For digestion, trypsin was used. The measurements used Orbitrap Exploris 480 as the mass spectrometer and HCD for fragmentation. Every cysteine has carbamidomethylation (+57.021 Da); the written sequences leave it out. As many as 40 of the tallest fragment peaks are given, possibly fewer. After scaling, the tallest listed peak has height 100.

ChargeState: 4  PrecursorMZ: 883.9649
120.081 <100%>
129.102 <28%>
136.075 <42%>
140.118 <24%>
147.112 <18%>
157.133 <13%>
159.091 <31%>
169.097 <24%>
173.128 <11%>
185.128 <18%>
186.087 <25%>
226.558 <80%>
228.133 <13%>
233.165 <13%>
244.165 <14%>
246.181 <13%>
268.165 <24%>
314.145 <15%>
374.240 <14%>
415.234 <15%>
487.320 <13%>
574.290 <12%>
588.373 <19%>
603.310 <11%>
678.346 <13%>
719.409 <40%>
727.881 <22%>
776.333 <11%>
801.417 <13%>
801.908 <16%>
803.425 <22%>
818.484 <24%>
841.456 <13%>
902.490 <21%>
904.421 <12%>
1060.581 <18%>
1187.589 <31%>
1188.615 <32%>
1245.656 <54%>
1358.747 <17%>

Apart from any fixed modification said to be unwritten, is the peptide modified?
The answer is yes: oxidation on M5.

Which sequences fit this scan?
ALVQM[+15.9949]GCKPSVPAVFIGQQFIGGANQVMTLQVK
Chance of being right: 0.99

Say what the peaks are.
immonium F at 120.081; y(1)-18 at 129.102; y(1) at 147.112; a(2) at 157.133; internal PA at 169.097; b(2) at 185.128; internal GQ at 186.087; internal VQ at 228.133; y(4)^2 at 244.165; y(2) at 246.181; internal VPA at 268.165; internal GQQ at 314.145; y(3) at 374.240; internal PAVF at 415.234; y(4) at 487.320; y(5) at 588.373; b(13)^2 at 678.346; y(6) at 719.409; b(14)^2 at 727.881; b(7) at 776.333; b(15)^2 at 801.417; y(7) at 818.484; b(8) at 904.421; y(9) at 1060.581; b(11) at 1187.589; y(12) at 1245.656; y(13) at 1358.747

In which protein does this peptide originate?
Monothiol glutaredoxin-S6 (GRXS6, Q9LYC8), residues 55 to 87.

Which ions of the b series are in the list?
b2, b7, b8, b11, b13, b14 and b15.